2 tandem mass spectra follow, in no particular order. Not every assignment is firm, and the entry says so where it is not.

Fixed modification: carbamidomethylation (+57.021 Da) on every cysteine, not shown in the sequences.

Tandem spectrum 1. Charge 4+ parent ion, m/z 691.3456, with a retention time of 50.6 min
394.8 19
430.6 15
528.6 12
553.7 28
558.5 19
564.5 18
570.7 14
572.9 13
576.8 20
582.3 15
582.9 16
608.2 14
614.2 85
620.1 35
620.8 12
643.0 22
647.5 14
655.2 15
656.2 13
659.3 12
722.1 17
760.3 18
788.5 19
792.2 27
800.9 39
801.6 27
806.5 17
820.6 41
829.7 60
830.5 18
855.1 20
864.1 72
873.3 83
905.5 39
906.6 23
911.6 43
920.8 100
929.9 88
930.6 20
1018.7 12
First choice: KDLYANTVLSGGTTM[Oxidation]YP[Oxidation]GIADRMQK - outside chance; KDLYANTVLSGGTTMYP[Oxidation]GIADRM[Oxidation]QK - outside chance; KDLYANTVLSGGTTMYP[Oxidation]GLADRM[Oxidation]QK - outside chance
Precursor neutral mass: 2761.353 Da
Peak annotations for the leading candidate: 582.3: y16+++ or b11++; 620.1: y17+++; 659.3: y5-H2O; 722.1: y12++; 788.5: b7-H2O; 800.9: y14++; 806.5: b7; 829.7: y15++; 873.3: y16++; 905.5: b8; 906.6: b8 isotope; 929.9: y17++; 1018.7: b9

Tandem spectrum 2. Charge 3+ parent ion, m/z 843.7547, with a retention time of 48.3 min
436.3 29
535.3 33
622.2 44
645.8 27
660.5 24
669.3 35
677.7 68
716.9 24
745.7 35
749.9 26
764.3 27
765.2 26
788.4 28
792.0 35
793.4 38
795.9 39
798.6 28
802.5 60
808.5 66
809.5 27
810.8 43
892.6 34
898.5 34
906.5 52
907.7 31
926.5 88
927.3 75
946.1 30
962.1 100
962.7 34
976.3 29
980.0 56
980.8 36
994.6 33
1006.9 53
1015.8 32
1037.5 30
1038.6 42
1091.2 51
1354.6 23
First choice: unknown
Precursor neutral mass: 2528.242 Da

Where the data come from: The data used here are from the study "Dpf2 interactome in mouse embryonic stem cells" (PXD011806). The sample material stems from Mus musculus. The peptides come from proteins digested with trypsin. The mass spectrometer used was LTQ Orbitrap Velos, with CID as the fragmentation method. Fragment m/z values are accurate only to about 0.5.